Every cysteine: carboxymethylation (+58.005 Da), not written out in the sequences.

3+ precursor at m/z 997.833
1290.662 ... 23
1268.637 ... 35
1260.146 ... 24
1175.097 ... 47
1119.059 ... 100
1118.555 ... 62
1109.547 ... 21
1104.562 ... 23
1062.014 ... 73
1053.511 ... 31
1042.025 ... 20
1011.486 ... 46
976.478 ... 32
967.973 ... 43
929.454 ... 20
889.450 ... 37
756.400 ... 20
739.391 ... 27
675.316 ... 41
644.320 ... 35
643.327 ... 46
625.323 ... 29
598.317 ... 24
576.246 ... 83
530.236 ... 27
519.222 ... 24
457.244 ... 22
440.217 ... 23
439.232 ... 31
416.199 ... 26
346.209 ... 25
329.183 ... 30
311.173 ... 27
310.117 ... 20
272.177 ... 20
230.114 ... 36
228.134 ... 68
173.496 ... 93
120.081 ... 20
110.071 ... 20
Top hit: INTQWLLTSGTTEANAWKSTLVGHDTF
Confidence in the match: 99%
Modifications: none; Calculated mass: 2990.4774 Da; Cleavages seen: 15 of 26; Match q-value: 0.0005; Protein match: Streptavidin (P22629); Protein positions: 128-154; Species: Streptomyces avidinii; Cleavage: one end was not made by the enzyme
Ions assigned:
| m/z | ion |
|---|---|
| 110.07 | imm. H |
| 120.08 | imm. F |
| 228.13 | b2 |
| 230.11 | int(TQ) |
| 310.12 | int(GHD) |
| 311.17 | b3-H2O |
| 329.18 | b3 |
| 439.23 | b4-H2O |
| 440.22 | b4-NH3 |
| 457.24 | b4 |
| 519.22 | y4 |
| 530.24 | int(NTQW) |
| 576.25 | y5 |
| 625.32 | b5-H2O |
| 643.33 | b5 |
| 675.32 | y6 |
| 739.39 | b6-NH3 |
| 756.40 | b6 |
| 889.45 | y8 |
| 967.97 | y18++ |
| 976.48 | y9 |
| 1011.49 | y19++ |
| 1053.51 | y20-NH3++ |
| 1062.01 | y20++ |
| 1104.56 | y10 |
| 1109.55 | y21-H2O++ |
| 1118.56 | y21++ |
| 1119.06 | y21++ isotope |
| 1175.10 | y22++ |
| 1290.66 | y11 |

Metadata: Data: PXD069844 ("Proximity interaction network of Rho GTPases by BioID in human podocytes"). Species sampled: Homo sapiens. Sample conditions: material: immortalized podocytes, streptavidin pulldown; treatment: BioID bait Rac1; genotype: nucleotide-free mutant. Proteolysis: trypsin. The instrument in this experiment was Orbitrap Fusion.